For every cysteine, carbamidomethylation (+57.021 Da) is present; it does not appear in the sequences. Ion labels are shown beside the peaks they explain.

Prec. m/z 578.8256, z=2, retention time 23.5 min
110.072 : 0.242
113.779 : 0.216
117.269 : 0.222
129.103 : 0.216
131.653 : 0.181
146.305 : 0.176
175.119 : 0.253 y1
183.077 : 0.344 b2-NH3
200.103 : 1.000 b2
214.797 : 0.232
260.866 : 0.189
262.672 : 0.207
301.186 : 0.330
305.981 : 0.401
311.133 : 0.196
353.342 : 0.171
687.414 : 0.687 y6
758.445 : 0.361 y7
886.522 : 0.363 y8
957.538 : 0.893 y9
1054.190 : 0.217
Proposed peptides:
- AQAQAAAEKLR (prob. 99%)
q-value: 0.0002
Residues the ladder does not order: A1-Q2, A6-L10

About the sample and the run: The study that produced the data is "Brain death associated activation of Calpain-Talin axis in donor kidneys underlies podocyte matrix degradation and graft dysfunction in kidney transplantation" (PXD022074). The sample derives from Homo sapiens. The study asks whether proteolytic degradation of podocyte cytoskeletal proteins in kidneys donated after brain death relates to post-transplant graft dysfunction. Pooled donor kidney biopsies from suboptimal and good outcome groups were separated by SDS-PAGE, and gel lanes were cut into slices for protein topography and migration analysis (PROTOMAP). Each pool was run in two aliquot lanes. The sample: run type: fraction series; material: kidney cortex biopsy, pooled; fraction: gel slice 03. Digestion: trypsin. Data were collected on Q Exactive HF.